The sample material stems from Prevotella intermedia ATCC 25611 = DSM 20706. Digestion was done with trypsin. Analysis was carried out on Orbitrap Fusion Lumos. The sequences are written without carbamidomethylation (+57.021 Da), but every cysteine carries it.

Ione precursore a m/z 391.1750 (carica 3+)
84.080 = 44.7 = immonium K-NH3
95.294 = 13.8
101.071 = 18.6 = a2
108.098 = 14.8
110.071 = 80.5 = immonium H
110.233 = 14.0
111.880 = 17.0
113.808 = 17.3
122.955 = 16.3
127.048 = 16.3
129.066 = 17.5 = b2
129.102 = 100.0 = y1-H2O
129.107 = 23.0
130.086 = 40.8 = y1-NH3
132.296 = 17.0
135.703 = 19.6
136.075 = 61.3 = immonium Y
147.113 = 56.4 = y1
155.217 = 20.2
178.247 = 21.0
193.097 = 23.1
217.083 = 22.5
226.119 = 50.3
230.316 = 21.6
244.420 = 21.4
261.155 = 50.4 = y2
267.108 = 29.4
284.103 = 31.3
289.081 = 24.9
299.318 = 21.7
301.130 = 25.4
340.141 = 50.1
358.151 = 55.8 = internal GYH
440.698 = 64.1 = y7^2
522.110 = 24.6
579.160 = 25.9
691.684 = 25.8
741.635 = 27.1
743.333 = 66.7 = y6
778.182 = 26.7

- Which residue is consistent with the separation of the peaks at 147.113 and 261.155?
  The spacing of 114.042 matches asparagine (N), whose residue mass is 114.043.

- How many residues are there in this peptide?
  Peptide length = 10 residues.

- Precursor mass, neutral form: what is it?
  The value is 1170.503 Da, the product of (m/z − 1.00728) and 3.

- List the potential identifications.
  AGYHHESENK
Assignment confidence: very high, 99%

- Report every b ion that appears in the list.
  b2.

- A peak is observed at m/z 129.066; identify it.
  At m/z 129.066 the ion is b2, which denotes the first 2 residues (AG), charge 1+.